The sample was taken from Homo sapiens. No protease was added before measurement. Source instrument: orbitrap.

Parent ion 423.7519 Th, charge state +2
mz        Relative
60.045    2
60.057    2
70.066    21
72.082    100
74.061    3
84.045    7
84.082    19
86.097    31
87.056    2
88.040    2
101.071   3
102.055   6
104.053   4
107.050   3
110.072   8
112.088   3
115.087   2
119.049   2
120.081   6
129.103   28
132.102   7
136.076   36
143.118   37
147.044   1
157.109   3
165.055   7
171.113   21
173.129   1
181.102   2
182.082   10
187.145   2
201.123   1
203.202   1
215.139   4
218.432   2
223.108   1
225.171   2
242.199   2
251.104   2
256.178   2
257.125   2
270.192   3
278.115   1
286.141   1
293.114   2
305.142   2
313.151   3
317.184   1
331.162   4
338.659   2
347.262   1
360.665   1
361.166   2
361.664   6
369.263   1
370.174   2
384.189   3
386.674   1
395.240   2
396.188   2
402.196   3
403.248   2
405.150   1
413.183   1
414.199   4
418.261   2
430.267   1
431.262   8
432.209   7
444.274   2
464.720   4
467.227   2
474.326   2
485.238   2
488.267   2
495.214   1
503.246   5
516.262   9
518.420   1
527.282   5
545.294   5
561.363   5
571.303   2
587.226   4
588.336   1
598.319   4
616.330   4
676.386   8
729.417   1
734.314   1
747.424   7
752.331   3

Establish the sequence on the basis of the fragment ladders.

Neutral mass 845.489 Da (precursor m/z 423.7519, 2+).

Series: y; read from: C-terminus; start: water plus a proton (19.018):
y1 132.102: +113.084 = L/I
y ion 474.326: +342.224 = a gap, left open
y ion 561.363: +87.037 = S
y ion 676.386: +115.023 = D
y ion 747.424: +71.038 = A
What remains between the final y ion and the whole peptide (MH+)? 99.07 = V

b ions in order from the N-terminus, measured from a proton (1.007):
b2 171.113: +170.106 = a gap that may be A + V, or G + L/I (this step gives no order)
b3 286.141: +115.028 = D

These singly charged ions give only part of the sequence: VADS<gap 342.224>L. L = Leu or Ile.

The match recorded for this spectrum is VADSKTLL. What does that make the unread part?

KTL accounts for the 342.224 gap (calc. 342.227).
Peptide mass: 845.486 Da (calculated).

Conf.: high, 98%
Fragment annotation: immonium V = 72.082, a2 = 143.118, immonium L/I = 86.097, b2 = 171.113, immonium K-NH3 = 84.082, y6 = 676.386, y7 = 747.424, y1 = 132.102, int. DSKT = 432.209, y5 = 561.363, int. DSK = 331.162, int. TL = 215.139, int. DSK-H2O = 313.151, int. ADSK = 402.196, immonium T = 74.061, y4 = 474.326, immonium S = 60.045, int. TL-CO = 187.145, immonium D = 88.040, int. SKTL = 430.267, b3 = 286.141, y7-H2O = 729.417, int. SKT = 317.184